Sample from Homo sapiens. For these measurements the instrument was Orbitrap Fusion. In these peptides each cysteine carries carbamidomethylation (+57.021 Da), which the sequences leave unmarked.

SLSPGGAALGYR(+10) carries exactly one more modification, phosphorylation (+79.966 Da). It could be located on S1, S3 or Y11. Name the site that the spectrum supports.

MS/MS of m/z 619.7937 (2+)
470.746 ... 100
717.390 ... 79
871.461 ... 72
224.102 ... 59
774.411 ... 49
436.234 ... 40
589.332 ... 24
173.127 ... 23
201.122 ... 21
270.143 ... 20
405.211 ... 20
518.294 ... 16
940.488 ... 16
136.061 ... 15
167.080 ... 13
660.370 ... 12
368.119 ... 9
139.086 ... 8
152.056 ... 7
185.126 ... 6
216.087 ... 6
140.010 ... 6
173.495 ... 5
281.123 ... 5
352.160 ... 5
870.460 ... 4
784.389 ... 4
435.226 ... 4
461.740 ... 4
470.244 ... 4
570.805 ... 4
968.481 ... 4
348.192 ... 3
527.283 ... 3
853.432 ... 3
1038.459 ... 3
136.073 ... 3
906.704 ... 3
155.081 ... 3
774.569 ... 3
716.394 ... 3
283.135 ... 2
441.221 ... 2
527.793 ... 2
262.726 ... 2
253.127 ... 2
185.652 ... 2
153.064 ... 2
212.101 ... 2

The modification is assigned to S3: SLS(ph)PGGAALGYR(+10). Putting the modification on S3 matches b2 at 201.122 and y10 at 1038.459; putting it on S1 does not. Take y7 at 717.390, y8 at 774.411 and y9 at 871.461: this evidence fits S3 and not Y11.

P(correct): 99%
Fragment matches:
y10-H3PO4^2+	470.746
y7	717.390
y9	871.461
y8	774.411
y9^2+	436.234
y5	589.332
a2	173.127
b2	201.122
b3-H3PO4	270.143
y3	405.211
y4	518.294
y10-H3PO4	940.488
y6	660.370
b3	368.119
y1	185.126
precursor-H3PO4^2+	570.805
y2	348.192
y11-H3PO4^2+	527.283
y10	1038.459
Y immonium	136.073
internal-PG	155.081
internal-PGGA	283.135
y11-H3PO4^2+ 13C	527.793
internal-PGG	212.101